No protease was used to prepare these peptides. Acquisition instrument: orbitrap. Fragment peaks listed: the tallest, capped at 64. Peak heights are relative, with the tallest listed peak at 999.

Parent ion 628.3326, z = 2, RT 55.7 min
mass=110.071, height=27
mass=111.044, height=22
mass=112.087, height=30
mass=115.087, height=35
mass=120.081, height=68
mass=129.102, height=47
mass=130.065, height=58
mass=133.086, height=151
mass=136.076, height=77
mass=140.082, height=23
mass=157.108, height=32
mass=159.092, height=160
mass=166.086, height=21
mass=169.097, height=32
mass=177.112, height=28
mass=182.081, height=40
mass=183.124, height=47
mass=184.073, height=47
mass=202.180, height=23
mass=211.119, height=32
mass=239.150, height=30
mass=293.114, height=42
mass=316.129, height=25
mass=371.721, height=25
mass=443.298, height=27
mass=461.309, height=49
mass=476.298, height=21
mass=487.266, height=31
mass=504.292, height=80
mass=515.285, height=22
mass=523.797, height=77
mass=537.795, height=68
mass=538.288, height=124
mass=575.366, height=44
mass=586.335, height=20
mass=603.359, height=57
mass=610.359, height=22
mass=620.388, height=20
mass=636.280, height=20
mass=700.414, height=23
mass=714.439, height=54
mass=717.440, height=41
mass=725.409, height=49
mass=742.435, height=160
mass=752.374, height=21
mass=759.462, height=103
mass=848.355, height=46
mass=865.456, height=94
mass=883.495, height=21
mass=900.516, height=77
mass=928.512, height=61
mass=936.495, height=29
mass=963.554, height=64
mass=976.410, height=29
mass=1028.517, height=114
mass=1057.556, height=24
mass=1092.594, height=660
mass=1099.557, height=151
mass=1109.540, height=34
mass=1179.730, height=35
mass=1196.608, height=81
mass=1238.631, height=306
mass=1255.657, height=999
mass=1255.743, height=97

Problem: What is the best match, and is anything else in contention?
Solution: RAYLVRWEY
Estimated confidence: 99%
Also possible: nothing close

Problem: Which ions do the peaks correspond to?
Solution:
parent 1255.657
b6-NH3 742.435
W immonium 159.092
y8 1099.557
y7 1028.517
b6 759.462
y6 865.456
b4 504.292
Y immonium 136.076
b8++ 537.795
b7-NH3 928.512
b5 603.359
a5 575.366
y2-H2O 293.114
y1 182.081
b2-NH3 211.119
b4-NH3 487.266
R-NH3 immonium 112.087
b6-NH3++ 371.721
b8-NH3 1057.556
a4 476.298
y5 752.374
y4-NH3 636.280
b5-NH3 586.335

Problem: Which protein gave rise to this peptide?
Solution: Nucleoporin NUP188 (NUP188, Q5SRE5), residues 526 to 534.